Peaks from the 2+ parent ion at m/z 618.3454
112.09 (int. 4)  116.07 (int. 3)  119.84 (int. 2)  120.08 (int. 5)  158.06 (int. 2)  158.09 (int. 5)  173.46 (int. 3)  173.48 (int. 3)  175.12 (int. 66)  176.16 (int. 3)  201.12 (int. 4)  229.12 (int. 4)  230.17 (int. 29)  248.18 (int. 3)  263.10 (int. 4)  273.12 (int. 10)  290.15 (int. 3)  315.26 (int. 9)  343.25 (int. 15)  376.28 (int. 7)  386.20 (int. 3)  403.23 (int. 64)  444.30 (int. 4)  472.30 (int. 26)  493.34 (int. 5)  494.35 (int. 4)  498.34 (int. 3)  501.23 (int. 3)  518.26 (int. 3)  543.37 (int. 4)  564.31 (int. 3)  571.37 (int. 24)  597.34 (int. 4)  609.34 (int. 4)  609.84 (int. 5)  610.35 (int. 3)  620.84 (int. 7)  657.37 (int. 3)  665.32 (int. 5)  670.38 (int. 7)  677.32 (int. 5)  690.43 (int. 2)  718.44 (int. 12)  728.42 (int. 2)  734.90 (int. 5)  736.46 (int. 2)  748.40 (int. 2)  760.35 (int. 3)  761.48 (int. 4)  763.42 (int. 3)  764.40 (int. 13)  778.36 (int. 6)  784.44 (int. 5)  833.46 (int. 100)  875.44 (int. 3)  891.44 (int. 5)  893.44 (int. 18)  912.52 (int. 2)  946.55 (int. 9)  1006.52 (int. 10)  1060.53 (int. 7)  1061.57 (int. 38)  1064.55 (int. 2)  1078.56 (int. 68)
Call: (+229.16)-LEVFDIDR, 0.99
PTMs: a TMT 6/10/11-plex tag on the N-terminus
Elemental formula: C53[13C]4H91N12[15N]O17
Calculated monoisotopic mass: 1234.6760 Da
Matched intensity: 72%
Bonds covered: 7 of 7
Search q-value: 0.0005
Protein's organism: Chlamydomonas reinhardtii
Neutral mass: 1234.676 Da
Order not shown by the fragments: none
Peak labels:
112.09  immonium R-NH3
120.08  immonium F
158.09  y1-NH3
175.12  y1
201.12  internal-EV-CO
229.12  internal-EV
230.17  tag ion
263.10  internal-FD
273.12  y2-NH3
290.15  y2
315.26  a1
343.25  b1
386.20  y3-NH3
403.23  y3
444.30  a2
472.30  b2
501.23  y4-NH3
518.26  y4
543.37  a3
571.37  b3
609.34  precursor-H2O++
609.84  precursor-NH3++
665.32  y5
718.44  b4
764.40  y6
833.46  b5
875.44  y7-H2O
893.44  y7
946.55  b6
1061.57  b7

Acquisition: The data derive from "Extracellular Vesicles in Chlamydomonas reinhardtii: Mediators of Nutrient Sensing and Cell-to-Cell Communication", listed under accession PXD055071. The material is from Chlamydomonas reinhardtii. The sample: material: extracellular vesicles from culture medium. Protein cleavage by trypsin. Mass spectrometer: Orbitrap Fusion. Fragmentation method: HCD.